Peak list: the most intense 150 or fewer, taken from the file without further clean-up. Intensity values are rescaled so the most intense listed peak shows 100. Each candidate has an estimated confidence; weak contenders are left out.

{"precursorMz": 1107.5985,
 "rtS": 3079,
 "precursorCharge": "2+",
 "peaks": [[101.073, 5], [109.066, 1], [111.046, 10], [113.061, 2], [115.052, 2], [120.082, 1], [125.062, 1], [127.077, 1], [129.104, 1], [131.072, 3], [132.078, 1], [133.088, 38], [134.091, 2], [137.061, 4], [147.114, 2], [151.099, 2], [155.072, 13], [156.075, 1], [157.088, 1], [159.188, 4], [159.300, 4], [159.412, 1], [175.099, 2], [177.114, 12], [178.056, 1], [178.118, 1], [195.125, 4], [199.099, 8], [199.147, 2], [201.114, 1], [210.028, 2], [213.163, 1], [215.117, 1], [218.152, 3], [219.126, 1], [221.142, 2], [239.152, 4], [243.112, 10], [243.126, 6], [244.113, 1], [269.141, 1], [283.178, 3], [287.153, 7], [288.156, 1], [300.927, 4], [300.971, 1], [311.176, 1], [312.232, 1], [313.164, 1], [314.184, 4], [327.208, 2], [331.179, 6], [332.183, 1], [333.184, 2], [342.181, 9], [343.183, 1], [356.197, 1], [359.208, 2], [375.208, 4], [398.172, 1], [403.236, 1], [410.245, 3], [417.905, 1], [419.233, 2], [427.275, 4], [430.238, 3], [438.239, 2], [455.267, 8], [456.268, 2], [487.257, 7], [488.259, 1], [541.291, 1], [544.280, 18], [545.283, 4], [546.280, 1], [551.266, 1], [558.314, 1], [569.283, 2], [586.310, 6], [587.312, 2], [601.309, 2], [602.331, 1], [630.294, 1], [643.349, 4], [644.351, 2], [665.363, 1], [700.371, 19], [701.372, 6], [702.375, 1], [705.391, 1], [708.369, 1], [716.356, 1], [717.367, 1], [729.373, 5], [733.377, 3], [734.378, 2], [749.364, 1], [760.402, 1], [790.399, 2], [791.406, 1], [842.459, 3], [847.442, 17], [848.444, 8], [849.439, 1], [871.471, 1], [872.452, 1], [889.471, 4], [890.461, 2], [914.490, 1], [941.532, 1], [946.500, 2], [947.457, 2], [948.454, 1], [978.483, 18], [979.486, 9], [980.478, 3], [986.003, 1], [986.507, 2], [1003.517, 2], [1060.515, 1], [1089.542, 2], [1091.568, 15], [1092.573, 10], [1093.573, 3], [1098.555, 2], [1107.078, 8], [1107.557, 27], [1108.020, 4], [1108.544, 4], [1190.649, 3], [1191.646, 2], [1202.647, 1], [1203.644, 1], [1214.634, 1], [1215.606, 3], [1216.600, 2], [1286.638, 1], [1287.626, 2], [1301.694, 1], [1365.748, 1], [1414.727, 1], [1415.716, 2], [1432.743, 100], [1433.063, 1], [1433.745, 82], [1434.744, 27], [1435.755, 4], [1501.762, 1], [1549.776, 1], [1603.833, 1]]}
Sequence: VVIAQTTGNQFNVIGAGNAPSR (90%)
Modifications: none | Monoisotopic mass: 2213.1553 Da | Explained intensity: 8% | Order taken from the database: A4-T7, G8-Q10, F11-N12, G15-A16, P20-R22
Peaks accounted for: 544.280 = y5; 342.181 = y3-NH3; 729.373 = y8; 101.073 = Imm-Q; 545.283 = y5 13C; 430.238 = y4; 842.459 = y9; 359.208 = y3; 601.309 = y6; 199.147 = b2; 1202.647 = y12; 343.183 = y3-NH3 13C; 1203.644 = y12 13C; 941.532 = y10; 312.232 = b3; 120.082 = Imm-F; 1501.762 = y15

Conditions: Recorded for this sample: material: bacterial cells; medium: meat simulation medium; time: exponential growth phase. Peptides were generated by digestion with trypsin. Data were collected with HCD fragmentation on Q Exactive HF-X.